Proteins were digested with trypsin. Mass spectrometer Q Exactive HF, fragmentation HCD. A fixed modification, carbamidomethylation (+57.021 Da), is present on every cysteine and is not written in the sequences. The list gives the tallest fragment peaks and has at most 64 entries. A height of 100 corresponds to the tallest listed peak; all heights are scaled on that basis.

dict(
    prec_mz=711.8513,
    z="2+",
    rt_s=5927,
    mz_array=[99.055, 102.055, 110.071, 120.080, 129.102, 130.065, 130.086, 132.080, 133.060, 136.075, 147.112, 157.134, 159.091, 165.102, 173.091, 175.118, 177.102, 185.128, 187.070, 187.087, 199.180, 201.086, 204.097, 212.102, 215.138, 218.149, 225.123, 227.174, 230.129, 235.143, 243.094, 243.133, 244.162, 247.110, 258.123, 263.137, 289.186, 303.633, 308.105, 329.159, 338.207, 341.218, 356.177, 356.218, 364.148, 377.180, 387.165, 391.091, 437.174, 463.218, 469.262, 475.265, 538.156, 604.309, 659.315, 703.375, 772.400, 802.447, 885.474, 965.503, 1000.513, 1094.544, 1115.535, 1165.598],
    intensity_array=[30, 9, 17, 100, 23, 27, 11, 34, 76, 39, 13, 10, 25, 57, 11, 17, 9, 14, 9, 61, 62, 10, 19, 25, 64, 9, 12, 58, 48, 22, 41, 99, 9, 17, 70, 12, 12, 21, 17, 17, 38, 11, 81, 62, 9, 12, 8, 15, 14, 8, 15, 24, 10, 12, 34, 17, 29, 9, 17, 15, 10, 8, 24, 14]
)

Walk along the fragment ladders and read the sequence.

Charge 2+ and m/z 711.8513 put the neutral mass of the precursor at 1421.688 Da.

Start at 19.018 (water plus a proton) and follow the y series from the C-terminus:
y1 147.112: +128.094 = K
y2 218.149: +71.037 = A
y3 289.186: +71.037 = A
y4 475.265: +186.079 = W
y5 604.309: +129.044 = E
y6 703.375: +99.066 = V
y7 802.447: +99.072 = V
y8 965.503: +163.056 = Y
y9 1094.544: +129.041 = E
y10 1165.598: +71.054 = A
MH+ minus the last y ion: 257.10 = possibly A + W, or C(+57.02) + P, or E + Q (order not shown)

b ladder (N-terminus first), start = proton (1.007):
b2 258.123: +257.116 = possibly A + W, or E + Q (order not shown)
b3 329.159: +71.036 = A

Combined: [257.116 Da]AEYVVEWAAK. These steps give only the mass of each gap.

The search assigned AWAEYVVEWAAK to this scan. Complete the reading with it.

257.116 Da is AW, whose residues add up to 257.116.
The whole peptide comes to 1421.698 Da, against 1421.688 measured.

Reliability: 0.99
Fragment assignments: imm. E (102.06), y1-H2O (129.10), y1-NH3 (130.09), imm. Y (136.08), y1 (147.11), imm. W (159.09), y2 (218.15), a2 (230.13), b2 (258.12), y3 (289.19), b3 (329.16), y4 (475.27), y5 (604.31), y6 (703.38), y7 (802.45), y8 (965.50), y9 (1094.54), y10 (1165.60)
Likely interfering peptide: FCDDILSSYFR, 2+, precursor 711.82. Ions: y1 (175.12), b2 (308.11), b4 (538.16), y5 (659.32), y6 (772.40), y7 (885.47), y8 (1000.51), y9 (1115.54)